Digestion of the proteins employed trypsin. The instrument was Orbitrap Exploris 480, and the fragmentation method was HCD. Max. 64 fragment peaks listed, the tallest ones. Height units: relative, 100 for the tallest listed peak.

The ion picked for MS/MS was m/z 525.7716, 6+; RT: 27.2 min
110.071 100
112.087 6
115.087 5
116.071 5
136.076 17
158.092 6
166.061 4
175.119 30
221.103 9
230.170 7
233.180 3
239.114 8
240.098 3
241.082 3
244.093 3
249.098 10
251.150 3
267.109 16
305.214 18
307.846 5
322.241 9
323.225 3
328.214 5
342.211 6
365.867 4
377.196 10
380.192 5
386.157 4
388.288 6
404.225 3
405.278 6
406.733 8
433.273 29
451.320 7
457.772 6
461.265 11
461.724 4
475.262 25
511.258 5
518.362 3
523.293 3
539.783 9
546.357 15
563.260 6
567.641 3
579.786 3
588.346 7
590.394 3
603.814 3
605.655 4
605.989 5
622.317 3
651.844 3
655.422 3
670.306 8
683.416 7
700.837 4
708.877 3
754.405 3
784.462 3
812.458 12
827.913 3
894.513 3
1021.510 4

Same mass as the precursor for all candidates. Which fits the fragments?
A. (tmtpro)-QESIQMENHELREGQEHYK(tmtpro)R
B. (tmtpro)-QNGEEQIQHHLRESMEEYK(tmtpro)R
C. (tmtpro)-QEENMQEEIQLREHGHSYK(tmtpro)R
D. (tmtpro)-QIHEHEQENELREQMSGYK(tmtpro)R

Choice D ((tmtpro)-QIHEHEQENELREQMSGYK(tmtpro)R). b and y ions with a match: 2 for A, 3 for B, 2 for C and 15 for D.

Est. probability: 0.99
Ions assigned: [(110.071, "H immonium"), (112.087, "R-NH3 immonium"), (136.076, "Y immonium"), (158.092, "y1-NH3"), (175.119, "y1"), (239.114, "int. HE-CO"), (244.093, "int. EN"), (249.098, "int. HE-H2O"), (251.150, "int. IH"), (267.109, "int. HE"), (305.214, "intact tag"), (342.211, "b3^2"), (380.192, "int. IHE"), (405.278, "a1"), (406.733, "b4^2"), (433.273, "b1"), (457.772, "y5^2"), (475.262, "b5^2"), (518.362, "a2"), (523.293, "y6^2"), (539.783, "b6^2"), (546.357, "b2"), (567.641, "y11^3"), (590.394, "y2-NH3"), (603.814, "b7^2"), (605.655, "y12^3"), (605.989, "y12^3 iso1"), (651.844, "y8^2"), (655.422, "a3"), (683.416, "b3"), (784.462, "a4"), (812.458, "b4")]